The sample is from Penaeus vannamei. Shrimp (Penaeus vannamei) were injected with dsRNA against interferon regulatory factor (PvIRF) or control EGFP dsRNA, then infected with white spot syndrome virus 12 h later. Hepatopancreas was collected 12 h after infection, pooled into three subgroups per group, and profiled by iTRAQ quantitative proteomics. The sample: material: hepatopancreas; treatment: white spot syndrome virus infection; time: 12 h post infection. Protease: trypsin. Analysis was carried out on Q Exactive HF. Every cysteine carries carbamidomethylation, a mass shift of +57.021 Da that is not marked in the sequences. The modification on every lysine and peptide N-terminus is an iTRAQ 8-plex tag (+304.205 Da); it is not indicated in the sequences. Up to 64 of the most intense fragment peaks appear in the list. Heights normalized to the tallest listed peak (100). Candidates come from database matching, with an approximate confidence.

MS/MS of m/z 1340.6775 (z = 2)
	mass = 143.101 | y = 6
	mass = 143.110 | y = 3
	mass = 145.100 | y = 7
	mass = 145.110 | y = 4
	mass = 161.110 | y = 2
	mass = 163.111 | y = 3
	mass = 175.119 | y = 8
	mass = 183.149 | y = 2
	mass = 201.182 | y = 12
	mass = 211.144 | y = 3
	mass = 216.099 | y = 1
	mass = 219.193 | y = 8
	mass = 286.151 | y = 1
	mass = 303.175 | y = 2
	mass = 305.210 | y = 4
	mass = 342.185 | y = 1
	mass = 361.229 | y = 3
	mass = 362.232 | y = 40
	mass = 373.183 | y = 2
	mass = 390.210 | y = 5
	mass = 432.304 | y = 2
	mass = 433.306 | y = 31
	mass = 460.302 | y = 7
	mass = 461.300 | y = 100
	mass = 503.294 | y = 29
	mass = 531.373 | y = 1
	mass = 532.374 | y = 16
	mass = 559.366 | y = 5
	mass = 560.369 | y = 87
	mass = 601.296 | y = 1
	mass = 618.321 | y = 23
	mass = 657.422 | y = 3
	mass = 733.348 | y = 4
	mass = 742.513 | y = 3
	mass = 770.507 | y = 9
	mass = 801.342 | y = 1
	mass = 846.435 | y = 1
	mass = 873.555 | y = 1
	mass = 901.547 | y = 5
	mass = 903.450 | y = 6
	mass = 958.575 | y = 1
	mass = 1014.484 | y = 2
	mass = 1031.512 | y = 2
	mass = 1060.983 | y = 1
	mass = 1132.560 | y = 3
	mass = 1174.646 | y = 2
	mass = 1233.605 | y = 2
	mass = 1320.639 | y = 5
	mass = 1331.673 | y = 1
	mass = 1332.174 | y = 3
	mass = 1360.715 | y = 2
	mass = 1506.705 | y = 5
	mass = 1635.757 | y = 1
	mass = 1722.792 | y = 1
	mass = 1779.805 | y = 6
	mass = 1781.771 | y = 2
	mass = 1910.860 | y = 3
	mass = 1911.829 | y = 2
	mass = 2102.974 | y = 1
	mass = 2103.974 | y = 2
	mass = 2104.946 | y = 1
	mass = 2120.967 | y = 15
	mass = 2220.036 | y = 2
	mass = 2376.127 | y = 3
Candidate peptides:
1. GVVPLMGSEGESTTQGLDDLSQR (prob. 99%)
Modified residues: only the fixed ones | Mass error: +2.8 ppm | Bond coverage: 21 of 22 | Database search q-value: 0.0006 | Residues whose order the peaks leave open: G10-E11
Ion assignments: 175.12 -> y1 +R, 303.18 -> y2 +Q, 390.21 -> y3 +S, 503.29 -> y4 +L, 618.32 -> y5 +D, 733.35 -> y6 +D, 846.44 -> y7 +L, 903.45 -> y8 +G, 1031.51 -> y9 +Q, 1132.56 -> y10 +T, 1233.61 -> y11 +T, 1320.64 -> y12 +S, 1506.71 -> y14 +GE, 1635.76 -> y15 +E, 1722.79 -> y16 +S, 1779.81 -> y17 +G, 1910.86 -> y18 +M, 2120.97 -> y20 +PL, 1060.98 -> y20²⁺, 2220.04 -> y21 +V, 362.23 -> b1 +G, 461.30 -> b2 +V, 560.37 -> b3 +V, 657.42 -> b4 +P, 770.51 -> b5 +L, 901.55 -> b6 +M, 958.58 -> b7 +G, 1174.65 -> b9 +SE, 1360.72 -> b11 +GE, 286.15 -> y2-NH3, 373.18 -> y3-NH3, 601.30 -> y5-NH3, 1014.48 -> y9-NH3, 2102.97 -> y20-H2O, 2103.97 -> y20-NH3, 433.31 -> a2, 532.37 -> a3, 742.51 -> a5, 873.56 -> a6, 1331.67 -> precursor-H2O²⁺, 1332.17 -> precursor-NH3²⁺, 183.15 -> internal PL-CO, 211.14 -> internal PL, 216.10 -> internal SQ, 342.19 -> internal PLM, 305.21 -> whole tag